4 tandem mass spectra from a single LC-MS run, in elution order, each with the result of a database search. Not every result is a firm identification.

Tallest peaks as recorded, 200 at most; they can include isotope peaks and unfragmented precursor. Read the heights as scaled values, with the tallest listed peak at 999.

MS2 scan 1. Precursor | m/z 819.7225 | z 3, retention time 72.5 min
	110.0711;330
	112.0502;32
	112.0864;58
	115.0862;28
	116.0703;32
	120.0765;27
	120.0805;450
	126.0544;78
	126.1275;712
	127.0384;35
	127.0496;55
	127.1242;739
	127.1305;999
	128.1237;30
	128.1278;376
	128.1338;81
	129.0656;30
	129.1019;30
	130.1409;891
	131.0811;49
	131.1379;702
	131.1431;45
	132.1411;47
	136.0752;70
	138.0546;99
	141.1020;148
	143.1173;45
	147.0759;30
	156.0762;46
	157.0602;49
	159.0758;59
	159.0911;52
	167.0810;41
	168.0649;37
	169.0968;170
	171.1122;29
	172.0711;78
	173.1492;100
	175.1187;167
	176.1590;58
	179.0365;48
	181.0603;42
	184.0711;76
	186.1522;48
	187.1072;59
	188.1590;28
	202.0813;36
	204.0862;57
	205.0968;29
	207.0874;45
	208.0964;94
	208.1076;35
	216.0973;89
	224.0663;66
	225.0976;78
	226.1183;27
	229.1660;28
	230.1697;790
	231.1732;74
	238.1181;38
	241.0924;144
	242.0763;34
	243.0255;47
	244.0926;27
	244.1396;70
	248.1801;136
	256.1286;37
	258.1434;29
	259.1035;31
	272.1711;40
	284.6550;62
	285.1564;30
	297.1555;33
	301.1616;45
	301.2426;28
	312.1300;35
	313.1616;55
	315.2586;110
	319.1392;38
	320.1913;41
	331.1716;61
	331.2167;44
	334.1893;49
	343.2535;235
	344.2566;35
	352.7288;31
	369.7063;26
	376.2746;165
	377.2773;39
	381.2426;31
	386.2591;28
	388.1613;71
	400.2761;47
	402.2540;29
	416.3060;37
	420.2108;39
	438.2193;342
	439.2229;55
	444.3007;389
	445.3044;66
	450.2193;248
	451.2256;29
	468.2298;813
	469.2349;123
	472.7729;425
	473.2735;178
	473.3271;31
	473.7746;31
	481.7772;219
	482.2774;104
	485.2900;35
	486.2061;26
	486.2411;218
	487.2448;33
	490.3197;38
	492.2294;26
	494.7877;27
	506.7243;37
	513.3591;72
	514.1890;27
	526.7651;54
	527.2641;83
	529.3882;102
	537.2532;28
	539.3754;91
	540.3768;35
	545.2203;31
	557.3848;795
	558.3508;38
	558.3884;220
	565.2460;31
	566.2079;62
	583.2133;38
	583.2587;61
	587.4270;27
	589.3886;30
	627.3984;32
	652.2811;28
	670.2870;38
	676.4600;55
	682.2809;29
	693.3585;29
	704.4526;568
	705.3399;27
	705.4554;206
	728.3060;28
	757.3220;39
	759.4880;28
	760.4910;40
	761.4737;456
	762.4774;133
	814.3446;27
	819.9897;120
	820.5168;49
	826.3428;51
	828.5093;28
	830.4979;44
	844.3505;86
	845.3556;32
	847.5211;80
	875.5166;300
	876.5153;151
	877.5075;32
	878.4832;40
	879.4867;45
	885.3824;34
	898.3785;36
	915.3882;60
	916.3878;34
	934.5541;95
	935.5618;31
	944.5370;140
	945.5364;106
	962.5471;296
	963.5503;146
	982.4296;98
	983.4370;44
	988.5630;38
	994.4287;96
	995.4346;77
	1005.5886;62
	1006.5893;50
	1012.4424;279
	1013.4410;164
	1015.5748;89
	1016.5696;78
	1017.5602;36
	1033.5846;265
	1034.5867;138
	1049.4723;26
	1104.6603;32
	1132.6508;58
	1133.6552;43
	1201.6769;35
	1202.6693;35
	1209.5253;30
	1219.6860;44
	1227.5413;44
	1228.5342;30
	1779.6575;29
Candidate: [TMT6plex]-LTIFGNSAVSQPAS[Phospho]SSN[Deamidated]HSSR
Estimated confidence: 90%
Fragment assignments:
175.12  y1
486.24  y4
343.25  b1
444.30  b2
557.38  b3
704.45  b4
761.47  b5
875.52  b6
962.55  b7
1033.58  b8
1132.65  b9
1219.69  b10
244.14  y2-H2O
331.17  y3-H2O
468.23  y4-H2O
583.26  y5-H2O
670.29  y6-H2O
757.32  y7-H2O
844.35  y8-H3PO4
915.39  y9-H3PO4
1012.44  y10-H3PO4
506.72  y10-H3PO4^2
1227.54  y12-H3PO4
539.38  b3-H2O
944.54  b7-H2O
1015.57  b8-H2O
1201.68  b10-H2O
1202.67  b10-NH3
315.26  a1
416.31  a2
529.39  a3
676.46  a4
847.52  a6
934.55  a7
1005.59  a8
1104.66  a9
131.08  int. SA-CO
141.10  int. PA-CO
143.12  int. AV-CO
159.08  int. SA
169.10  int. PA
171.11  int. AV
172.07  int. GN
184.07  int. NS-H2O
187.11  int. VS
202.08  int. NS
205.10  int. FG
207.09  int. HS-H2O
216.10  int. SQ
225.10  int. HS
226.12  int. QP
241.09  int. GNS-H2O
258.14  int. SAV
259.10  int. GNS
297.16  int. QPA
312.13  int. HSS
319.14  int. FGN
110.07  immonium H
112.09  immonium R-NH3
120.08  immonium F
230.17  whole tag
126.13  tag reporter
127.12  tag reporter
127.13  tag reporter
128.12  tag reporter
128.13  tag reporter
128.13  tag reporter
130.14  tag reporter
131.14  tag reporter
131.14  tag reporter
132.14  tag reporter M+1
231.17  whole tag M+1
344.26  b1 M+1
445.30  b2 M+1
469.23  y4-H2O M+1
487.24  y4 M+1
540.38  b3-H2O M+1
558.39  b3 M+1
705.46  b4 M+1
762.48  b5 M+1
845.36  y8-H3PO4 M+1
876.52  b6 M+1
916.39  y9-H3PO4 M+1
935.56  a7 M+1
945.54  b7-H2O M+1
963.55  b7 M+1
1006.59  a8 M+1
1013.44  y10-H3PO4 M+1
1016.57  b8-H2O M+1
1034.59  b8 M+1
1133.66  b9 M+1
1228.53  y12-H3PO4 M+1

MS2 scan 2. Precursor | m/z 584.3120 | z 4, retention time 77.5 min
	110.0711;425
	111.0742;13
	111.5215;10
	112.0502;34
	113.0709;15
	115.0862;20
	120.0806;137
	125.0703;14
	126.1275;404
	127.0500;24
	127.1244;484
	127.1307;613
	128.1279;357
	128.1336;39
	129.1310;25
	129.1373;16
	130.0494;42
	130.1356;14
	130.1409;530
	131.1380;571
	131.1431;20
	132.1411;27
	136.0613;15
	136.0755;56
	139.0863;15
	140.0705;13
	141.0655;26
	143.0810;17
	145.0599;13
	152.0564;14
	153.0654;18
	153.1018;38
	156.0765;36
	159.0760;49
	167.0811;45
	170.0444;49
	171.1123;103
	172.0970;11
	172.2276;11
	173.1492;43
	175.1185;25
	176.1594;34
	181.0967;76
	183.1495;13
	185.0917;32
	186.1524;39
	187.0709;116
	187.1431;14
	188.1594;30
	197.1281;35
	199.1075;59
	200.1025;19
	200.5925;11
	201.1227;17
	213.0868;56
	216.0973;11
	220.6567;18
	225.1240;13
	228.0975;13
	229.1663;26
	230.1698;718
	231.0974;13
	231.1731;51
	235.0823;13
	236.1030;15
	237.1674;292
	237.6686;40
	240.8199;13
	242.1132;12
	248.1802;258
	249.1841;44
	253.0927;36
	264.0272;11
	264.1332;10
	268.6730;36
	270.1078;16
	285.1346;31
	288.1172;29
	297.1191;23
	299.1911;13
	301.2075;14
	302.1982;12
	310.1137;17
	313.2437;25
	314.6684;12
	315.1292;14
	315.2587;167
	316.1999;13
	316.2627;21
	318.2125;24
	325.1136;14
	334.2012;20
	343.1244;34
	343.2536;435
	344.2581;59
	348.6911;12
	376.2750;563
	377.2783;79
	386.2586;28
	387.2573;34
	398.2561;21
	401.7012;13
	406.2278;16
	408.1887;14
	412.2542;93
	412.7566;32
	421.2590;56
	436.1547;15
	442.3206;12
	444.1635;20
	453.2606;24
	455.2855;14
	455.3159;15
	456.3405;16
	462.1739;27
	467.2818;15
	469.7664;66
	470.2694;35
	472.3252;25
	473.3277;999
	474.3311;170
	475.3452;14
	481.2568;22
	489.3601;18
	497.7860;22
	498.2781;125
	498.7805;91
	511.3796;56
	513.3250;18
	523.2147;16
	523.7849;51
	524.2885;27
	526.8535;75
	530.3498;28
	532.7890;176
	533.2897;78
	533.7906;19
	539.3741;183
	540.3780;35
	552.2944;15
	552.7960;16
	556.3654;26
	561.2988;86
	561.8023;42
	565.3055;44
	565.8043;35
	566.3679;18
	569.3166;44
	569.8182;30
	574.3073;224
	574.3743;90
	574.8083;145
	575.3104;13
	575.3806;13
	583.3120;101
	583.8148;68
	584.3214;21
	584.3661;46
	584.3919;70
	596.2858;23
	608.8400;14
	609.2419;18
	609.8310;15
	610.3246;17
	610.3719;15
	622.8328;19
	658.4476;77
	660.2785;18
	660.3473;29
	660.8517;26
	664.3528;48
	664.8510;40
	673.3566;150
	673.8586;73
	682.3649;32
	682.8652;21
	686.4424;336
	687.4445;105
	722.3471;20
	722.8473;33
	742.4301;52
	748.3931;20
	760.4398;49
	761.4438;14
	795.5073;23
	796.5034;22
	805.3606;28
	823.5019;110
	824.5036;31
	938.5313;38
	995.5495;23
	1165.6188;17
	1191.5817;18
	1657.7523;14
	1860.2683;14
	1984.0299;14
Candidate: [TMT6plex]-IPVFHN[Deamidated]GS[Phospho]TPTLGETPK[TMT6plex]
Estimated confidence: 90%
Fragment assignments:
376.28  y1
473.33  y2
237.17  y2^2
574.37  y3
760.44  y5
343.25  b1
539.37  b3
686.44  b4
823.50  b5
412.25  b5^2
938.53  b6
469.77  b6^2
995.55  b7
498.28  b7^2
455.32  y2-H2O
556.37  y3-H2O
742.43  y5-H2O
532.79  b8-H3PO4^2
1165.62  b9-H3PO4
682.36  b11-H3PO4^2
722.35  b11-H2O^2
315.26  a1
511.38  a3
658.45  a4
795.51  a5
159.08  int. GE-CO
171.11  int. LG
181.10  int. TP-H2O
187.07  int. GE
197.13  int. PV
199.11  int. TP
213.09  int. ET-H2O
231.10  int. ET
253.09  int. HN[Deamidated]
270.11  int. GET-H2O
285.13  int. FH
288.12  int. GET
310.11  int. HN[Deamidated]G
481.26  int. PVFH
596.29  int. PVFHN[Deamidated]
110.07  immonium H
120.08  immonium F
230.17  whole tag
126.13  tag reporter
127.12  tag reporter
127.13  tag reporter
128.13  tag reporter
128.13  tag reporter
129.13  tag reporter
129.14  tag reporter
130.14  tag reporter
130.14  tag reporter
131.14  tag reporter
131.14  tag reporter
111.07  immonium H M+1
132.14  tag reporter M+1
231.17  whole tag M+1
237.67  y2^2 M+1
316.26  a1 M+1
344.26  b1 M+1
377.28  y1 M+1
412.76  b5^2 M+1
470.27  b6^2 M+1
474.33  y2 M+1
498.78  b7^2 M+1
533.29  b8-H3PO4^2 M+1
533.79  b8-H3PO4^2 M+2
540.38  b3 M+1
575.38  y3 M+1
682.87  b11-H3PO4^2 M+1
687.44  b4 M+1
722.85  b11-H2O^2 M+1
761.44  y5 M+1
796.50  a5 M+1
824.50  b5 M+1

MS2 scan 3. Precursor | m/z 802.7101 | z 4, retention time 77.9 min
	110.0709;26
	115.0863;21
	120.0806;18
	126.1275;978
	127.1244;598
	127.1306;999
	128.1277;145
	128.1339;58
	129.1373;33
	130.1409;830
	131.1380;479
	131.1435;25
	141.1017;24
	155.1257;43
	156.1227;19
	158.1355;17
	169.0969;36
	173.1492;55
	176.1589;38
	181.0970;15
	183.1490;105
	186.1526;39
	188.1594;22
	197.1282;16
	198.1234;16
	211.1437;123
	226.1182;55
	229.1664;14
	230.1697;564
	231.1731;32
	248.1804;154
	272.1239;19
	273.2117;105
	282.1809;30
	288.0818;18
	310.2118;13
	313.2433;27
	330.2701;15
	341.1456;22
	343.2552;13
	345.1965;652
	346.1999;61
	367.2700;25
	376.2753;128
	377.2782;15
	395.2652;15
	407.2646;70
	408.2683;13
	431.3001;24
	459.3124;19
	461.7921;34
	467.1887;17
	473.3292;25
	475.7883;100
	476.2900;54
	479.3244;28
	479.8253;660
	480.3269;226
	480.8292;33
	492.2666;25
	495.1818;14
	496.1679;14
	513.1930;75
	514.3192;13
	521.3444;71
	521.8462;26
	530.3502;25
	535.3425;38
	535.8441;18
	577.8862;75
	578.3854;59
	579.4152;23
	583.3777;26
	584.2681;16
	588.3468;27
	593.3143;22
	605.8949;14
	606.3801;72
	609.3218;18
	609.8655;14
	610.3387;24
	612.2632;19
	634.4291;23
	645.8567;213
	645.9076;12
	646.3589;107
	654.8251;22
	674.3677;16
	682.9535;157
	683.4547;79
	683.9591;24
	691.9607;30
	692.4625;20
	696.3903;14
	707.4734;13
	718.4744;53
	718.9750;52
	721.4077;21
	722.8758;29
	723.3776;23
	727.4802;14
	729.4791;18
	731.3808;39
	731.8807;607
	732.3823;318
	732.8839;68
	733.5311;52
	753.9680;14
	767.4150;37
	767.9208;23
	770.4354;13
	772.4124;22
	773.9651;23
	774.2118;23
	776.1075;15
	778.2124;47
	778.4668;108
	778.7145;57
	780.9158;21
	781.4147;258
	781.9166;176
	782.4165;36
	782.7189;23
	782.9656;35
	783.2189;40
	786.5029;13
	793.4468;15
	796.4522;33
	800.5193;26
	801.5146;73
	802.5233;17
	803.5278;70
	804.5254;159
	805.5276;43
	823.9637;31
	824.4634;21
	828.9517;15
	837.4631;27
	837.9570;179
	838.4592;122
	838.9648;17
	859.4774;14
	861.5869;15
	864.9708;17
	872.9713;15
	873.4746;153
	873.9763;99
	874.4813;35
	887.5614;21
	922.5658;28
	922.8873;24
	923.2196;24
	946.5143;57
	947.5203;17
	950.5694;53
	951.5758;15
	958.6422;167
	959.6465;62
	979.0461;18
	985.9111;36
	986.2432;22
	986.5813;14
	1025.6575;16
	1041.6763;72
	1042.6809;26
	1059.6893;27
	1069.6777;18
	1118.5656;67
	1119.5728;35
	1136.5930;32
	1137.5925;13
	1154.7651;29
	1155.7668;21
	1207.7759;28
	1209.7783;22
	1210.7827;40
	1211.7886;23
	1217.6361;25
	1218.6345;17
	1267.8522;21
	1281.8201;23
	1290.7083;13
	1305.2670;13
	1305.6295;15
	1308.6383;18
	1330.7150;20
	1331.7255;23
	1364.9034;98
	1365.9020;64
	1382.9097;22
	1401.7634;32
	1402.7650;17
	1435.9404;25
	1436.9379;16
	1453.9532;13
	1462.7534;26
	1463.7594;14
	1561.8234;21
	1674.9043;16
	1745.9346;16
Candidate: [TMT6plex]-NFTK[TMT6plex]PQDGDVIAPLIT[Phospho]PQK[TMT6plex]K[TMT6plex] at M+1
Estimated confidence: 75%
Lower-ranked matches: [TMT6plex]-N[Deamidated]FT[Phospho]K[TMT6plex]PQDGDVIAPLITPQK[TMT6plex]K[TMT6plex], 5%; other, 20%
Fragment assignments, taking the likeliest candidate:
376.28  y1
733.53  y2
367.27  y2^2
861.59  y3
431.30  y3^2
958.64  y4
479.83  y4^2
731.38  b9^2
780.92  b10^2
837.46  b11^2
1041.68  y5-H3PO4
521.34  y5-H3PO4^2
1154.77  y6-H3PO4
577.89  y6-H3PO4^2
1267.85  y7-H3PO4
634.43  y7-H3PO4^2
1364.90  y8-H3PO4
682.95  y8-H3PO4^2
1435.94  y9-H3PO4
718.47  y9-H3PO4^2
722.88  b9-NH3^2
772.41  b10-NH3^2
828.95  b11-NH3^2
272.12  int. GDV
282.18  int. IAP
288.08  int. DGD
341.15  int. PQD
395.27  int. IAPL
513.19  int. PQDGD
583.38  int. K[TMT6plex]PQ
606.38  int. FTK[TMT6plex]
612.26  int. PQDGDV
120.08  immonium F
230.17  whole tag
126.13  tag reporter
127.12  tag reporter
127.13  tag reporter
128.13  tag reporter
128.13  tag reporter
129.14  tag reporter
130.14  tag reporter
131.14  tag reporter
131.14  tag reporter
231.17  whole tag M+1
377.28  y1 M+1
480.33  y4^2 M+1
480.83  y4^2 M+2
521.85  y5-H3PO4^2 M+1
578.39  y6-H3PO4^2 M+1
683.45  y8-H3PO4^2 M+1
683.96  y8-H3PO4^2 M+2
718.98  y9-H3PO4^2 M+1
723.38  b9-NH3^2 M+1
731.88  b9^2 M+1
732.38  b9^2 M+2
732.88  b9^2 M+3
781.41  b10^2 M+1
781.92  b10^2 M+2
782.42  b10^2 M+3
959.65  y4 M+1
1042.68  y5-H3PO4 M+1
1155.77  y6-H3PO4 M+1
1365.90  y8-H3PO4 M+1
1436.94  y9-H3PO4 M+1

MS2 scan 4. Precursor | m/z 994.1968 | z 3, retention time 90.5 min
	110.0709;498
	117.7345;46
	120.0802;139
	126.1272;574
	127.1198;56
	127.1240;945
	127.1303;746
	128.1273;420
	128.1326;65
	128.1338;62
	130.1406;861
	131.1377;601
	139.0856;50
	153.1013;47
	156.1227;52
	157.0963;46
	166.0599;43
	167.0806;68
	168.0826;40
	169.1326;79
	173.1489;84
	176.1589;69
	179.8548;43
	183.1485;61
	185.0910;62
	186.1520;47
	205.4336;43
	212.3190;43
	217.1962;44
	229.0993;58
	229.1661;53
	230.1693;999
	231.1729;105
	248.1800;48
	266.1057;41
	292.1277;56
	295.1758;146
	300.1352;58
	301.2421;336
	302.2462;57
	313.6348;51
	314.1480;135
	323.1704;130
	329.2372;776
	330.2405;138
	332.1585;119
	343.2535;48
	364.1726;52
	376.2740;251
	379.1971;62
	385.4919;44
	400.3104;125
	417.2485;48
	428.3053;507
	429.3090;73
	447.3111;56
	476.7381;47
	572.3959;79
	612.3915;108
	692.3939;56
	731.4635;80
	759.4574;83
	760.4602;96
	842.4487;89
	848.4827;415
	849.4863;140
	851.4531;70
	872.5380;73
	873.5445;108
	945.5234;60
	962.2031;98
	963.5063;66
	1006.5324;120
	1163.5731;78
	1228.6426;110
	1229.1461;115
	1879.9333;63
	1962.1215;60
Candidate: [TMT6plex]-VVPSFLPVDQGGS[Phospho]LVGRN[Deamidated]GVGGMAK[TMT6plex]
Estimated confidence: 90%
Fragment assignments:
376.27  y1
447.31  y2
692.39  y5
848.48  y7
963.51  y8
329.24  b1
428.31  b2
612.39  b4
759.46  b5
872.54  b6
301.24  a1
400.31  a2
731.46  a5
314.15  int. PSF-H2O
332.16  int. PSF
120.08  immonium F
230.17  whole tag
126.13  tag reporter
127.12  tag reporter
127.12  tag reporter
127.13  tag reporter
128.13  tag reporter
128.13  tag reporter
128.13  tag reporter
130.14  tag reporter
131.14  tag reporter
231.17  whole tag M+1
302.25  a1 M+1
330.24  b1 M+1
429.31  b2 M+1
849.49  y7 M+1

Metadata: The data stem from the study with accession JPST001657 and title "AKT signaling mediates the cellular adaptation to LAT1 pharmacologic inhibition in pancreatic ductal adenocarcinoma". The sample derives from Homo sapiens. The study asks how pancreatic cancer cells adapt to pharmacologic inhibition of the amino acid transporter LAT1. MIA PaCa-2 cells were treated with the LAT1 inhibitor JPH203, and a second experiment combined it with the AKT inhibitor MK-2206. Each experiment is one TMT-multiplexed set: the phosphoproteomics set was enriched by IMAC and run as several fractions, and the combination set was run as two runs. enzyme=trypsin. Spectrometer: Q Exactive.